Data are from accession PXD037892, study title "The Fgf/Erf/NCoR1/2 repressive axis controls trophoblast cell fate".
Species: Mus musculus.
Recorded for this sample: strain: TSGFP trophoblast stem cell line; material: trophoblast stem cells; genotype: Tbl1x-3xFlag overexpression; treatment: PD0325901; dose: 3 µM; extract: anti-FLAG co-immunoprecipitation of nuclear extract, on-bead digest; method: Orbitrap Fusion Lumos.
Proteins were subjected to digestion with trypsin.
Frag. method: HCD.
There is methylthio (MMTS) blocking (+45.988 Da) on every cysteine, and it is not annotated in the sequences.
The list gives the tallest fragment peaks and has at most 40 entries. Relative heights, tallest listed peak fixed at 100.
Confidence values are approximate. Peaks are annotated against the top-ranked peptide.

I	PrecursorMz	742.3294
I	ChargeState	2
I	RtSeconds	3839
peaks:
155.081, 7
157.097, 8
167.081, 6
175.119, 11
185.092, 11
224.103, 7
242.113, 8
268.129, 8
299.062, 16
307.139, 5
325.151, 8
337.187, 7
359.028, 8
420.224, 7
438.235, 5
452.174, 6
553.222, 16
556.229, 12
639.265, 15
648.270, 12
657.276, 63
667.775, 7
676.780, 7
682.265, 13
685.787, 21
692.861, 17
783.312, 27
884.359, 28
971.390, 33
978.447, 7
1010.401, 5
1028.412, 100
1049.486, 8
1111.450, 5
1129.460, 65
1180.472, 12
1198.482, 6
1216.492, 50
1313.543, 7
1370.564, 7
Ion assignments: int(GP) at 155.081, int(PS-CO) at 157.097, int(PS-H2O) at 167.081, y1 at 175.119, int(PS) at 185.092, int(GPS-H2O) at 224.103, int(GPS) at 242.113, b4-H2O at 337.187, b5-H2O at 438.235, y3 at 452.174, y4 at 553.222, y10-H2O 2+ at 556.229, y12-H2O 2+ at 648.270, y12 2+ at 657.276, y13-H2O 2+ at 676.780, y5 at 682.265, y13 2+ at 685.787, y6 at 783.312, y7 at 884.359, y8 at 971.390, y9-H2O at 1010.401, y9 at 1028.412, y10-H2O at 1111.450, y10 at 1129.460, y11-H2O at 1198.482, y11 at 1216.492, y12 at 1313.543, y13 at 1370.564
Sequences that fit: {"LGPSTGSTTETQCR": "99%"}
PTMs: only the fixed ones
Error: -0.0 ppm
Explained intensity: 82%
Bonds covered: 12 of 13
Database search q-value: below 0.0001
From protein: Zinc finger CCCH domain-containing protein 13 (Zc3h13, E9Q784)
Residues: 30-43
Protein's organism: Mus musculus
Observed mass: 1482.644 Da
Order not fixed by the main ion series: Q12-C13